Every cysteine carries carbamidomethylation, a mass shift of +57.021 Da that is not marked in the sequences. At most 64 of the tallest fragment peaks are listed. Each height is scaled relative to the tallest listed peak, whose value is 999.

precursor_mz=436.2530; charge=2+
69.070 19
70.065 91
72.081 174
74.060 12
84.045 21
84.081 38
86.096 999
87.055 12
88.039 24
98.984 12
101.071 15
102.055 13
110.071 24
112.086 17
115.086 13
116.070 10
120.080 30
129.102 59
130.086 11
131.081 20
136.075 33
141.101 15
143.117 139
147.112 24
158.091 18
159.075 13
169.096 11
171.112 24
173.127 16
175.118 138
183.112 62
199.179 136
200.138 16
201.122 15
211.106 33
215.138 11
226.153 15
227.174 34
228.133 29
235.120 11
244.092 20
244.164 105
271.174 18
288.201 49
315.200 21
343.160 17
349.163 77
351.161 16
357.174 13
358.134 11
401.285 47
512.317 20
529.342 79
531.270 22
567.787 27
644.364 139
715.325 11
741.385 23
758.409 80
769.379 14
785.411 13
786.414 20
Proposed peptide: LNDQLIR (99%)
Modifications: none; Formula: C37H66N12O12; Protein match: GrpE protein homolog (PTTT1_LOCUS39085, A0A8J9X6S9); Species: Phaeodactylum tricornutum; Observed mass: 870.491 Da
Ion assignments:
mz,ion
84.045,Imm-Q-NH3
86.096,Imm-L/I
87.055,Imm-N
88.039,Imm-D
101.071,Imm-Q
112.086,Imm-R-NH3
158.091,y1-NH3
175.118,y1
199.179,LI-CO internal
200.138,a2
211.106,b2-NH3
227.174,LI internal
228.133,b2
244.092,DQ internal
271.174,y2-NH3
288.201,y2
343.160,b3
357.174,DQL internal
358.134,NDQ internal
401.285,y3
512.317,y4-NH3
529.342,y4
644.364,y5
741.385,y6-NH3
758.409,y6

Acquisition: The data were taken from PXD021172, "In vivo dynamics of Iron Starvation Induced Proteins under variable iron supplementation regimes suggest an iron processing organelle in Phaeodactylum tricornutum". Source species: Phaeodactylum tricornutum. Recorded for this sample: material: cells. Proteins were proteolysed with trypsin. The data come from Q Exactive Plus.